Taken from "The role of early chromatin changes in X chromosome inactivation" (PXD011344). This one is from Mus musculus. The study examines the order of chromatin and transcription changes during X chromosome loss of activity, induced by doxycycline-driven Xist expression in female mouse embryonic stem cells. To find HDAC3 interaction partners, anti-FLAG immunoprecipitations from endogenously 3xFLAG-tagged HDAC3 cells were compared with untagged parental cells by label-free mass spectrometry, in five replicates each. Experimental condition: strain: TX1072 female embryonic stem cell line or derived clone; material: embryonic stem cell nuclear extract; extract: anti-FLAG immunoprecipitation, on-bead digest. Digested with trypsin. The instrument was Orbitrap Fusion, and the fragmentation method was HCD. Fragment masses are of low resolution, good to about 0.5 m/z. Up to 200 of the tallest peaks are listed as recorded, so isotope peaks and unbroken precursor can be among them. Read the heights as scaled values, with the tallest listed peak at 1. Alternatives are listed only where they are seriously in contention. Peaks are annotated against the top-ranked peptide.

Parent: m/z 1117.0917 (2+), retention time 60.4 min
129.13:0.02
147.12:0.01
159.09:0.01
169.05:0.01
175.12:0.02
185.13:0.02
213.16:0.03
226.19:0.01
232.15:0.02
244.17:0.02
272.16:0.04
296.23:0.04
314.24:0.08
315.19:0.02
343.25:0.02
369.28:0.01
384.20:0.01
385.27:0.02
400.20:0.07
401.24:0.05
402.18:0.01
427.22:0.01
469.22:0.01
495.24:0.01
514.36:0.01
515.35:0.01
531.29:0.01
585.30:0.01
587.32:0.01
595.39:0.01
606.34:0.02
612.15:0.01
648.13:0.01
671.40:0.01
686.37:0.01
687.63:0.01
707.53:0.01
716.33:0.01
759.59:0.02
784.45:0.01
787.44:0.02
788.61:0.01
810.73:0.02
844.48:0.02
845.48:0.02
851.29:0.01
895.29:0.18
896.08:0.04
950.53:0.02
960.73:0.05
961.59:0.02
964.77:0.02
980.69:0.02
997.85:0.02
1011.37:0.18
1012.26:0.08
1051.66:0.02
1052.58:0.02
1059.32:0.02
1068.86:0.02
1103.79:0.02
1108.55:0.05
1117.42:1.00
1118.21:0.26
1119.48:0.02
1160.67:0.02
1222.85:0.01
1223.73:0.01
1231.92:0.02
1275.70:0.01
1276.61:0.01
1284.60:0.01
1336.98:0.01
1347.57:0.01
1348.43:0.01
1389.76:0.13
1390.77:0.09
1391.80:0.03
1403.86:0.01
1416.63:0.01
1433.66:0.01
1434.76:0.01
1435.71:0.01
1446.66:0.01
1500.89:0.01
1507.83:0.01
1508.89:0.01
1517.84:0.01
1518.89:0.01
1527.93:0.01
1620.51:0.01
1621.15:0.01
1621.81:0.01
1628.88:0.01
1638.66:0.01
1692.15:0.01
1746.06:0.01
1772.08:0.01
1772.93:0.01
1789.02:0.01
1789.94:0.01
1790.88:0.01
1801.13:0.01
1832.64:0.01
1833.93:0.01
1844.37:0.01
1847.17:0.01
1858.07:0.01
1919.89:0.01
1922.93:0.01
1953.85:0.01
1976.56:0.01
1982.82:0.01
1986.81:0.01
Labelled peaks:
- 175.12: y1
- 401.24: y3
- 686.37: y6
- 787.44: y7
- 950.53: y8
- 1051.66: y9
- 1389.76: y12
- 759.59: y13++
- 1789.02: y16
- 895.29: y16++
- 960.73: y17++
- 1011.37: y18++
- 213.16: b2
- 314.24: b3
- 716.33: b7
- 844.48: b8
- 1446.66: b13
- 384.20: y3-NH3
- 1275.70: y11-NH3
- 296.23: b3-H2O
- 427.22: b4-H2O
- 595.39: b6-H2O
- 1052.58: b10-NH3
- 185.13: a2
- 585.30: a6
- 402.18: y3 iso1
- 1390.77: y12 iso1
- 1789.94: y16 iso1
Call: VLTMPACKPQLTYTATLPER [very strong]
Elemental formula: C99H165N25O29S2
Precursor error: +1.9 ppm
Matched intensity: 33%
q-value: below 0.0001
Protein match: Ubiquitin carboxyl-terminal hydrolase 54 (Usp54, Q8BL06)
Protein's organism: Mus musculus
Observed mass: 2232.169 Da